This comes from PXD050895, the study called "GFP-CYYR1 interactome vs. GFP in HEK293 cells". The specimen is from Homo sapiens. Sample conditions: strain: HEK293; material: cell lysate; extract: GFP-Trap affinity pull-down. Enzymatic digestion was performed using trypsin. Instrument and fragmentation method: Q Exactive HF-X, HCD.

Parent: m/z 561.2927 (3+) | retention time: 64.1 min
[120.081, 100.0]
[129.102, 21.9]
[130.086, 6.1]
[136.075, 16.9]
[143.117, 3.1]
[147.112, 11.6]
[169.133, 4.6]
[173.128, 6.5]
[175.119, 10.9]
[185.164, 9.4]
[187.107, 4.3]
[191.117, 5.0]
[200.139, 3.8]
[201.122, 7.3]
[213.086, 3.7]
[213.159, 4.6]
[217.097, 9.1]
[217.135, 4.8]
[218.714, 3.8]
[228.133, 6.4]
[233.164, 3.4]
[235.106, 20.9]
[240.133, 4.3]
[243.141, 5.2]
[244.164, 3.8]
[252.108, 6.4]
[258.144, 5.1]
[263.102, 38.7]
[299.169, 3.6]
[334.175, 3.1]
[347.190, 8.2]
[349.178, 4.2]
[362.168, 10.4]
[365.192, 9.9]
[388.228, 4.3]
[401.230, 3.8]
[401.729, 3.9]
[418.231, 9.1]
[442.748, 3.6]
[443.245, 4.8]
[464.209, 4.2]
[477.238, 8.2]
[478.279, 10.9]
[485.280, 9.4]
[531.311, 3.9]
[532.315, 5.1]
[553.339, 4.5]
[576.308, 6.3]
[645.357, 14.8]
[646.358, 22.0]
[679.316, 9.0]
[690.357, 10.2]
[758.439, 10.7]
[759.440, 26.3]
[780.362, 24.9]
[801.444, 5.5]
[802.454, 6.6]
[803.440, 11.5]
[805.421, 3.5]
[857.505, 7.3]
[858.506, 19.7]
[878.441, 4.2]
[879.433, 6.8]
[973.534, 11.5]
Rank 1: NHLLPDIVTCVQSSR
Confidence in the match: almost certain
Modifications: none | Molecular formula: C71H120N22O23S | Share of listed intensity explained: 20%
Ions assigned:
mz,ion
175.12,y_1+
252.11,b_2+
349.18,y_3+
365.19,b_3+
442.75,b_8-H2O++
443.25,b_8-NH3++
477.24,y_4+
478.28,b_4+
576.31,y_5+
679.32,y_6+
690.36,b_6+
780.36,y_7+
803.44,b_7+
879.43,y_8+
Apparently also in the isolation window: FDVINLAAEK [z=2] - y_1+ 147.11, b_2+ 263.10, y_3+ 347.19, b_3+ 362.17, y_4+ 418.23, y_5+ 531.31, y_6+ 645.36, y_7+ 758.44, y_8+ 857.51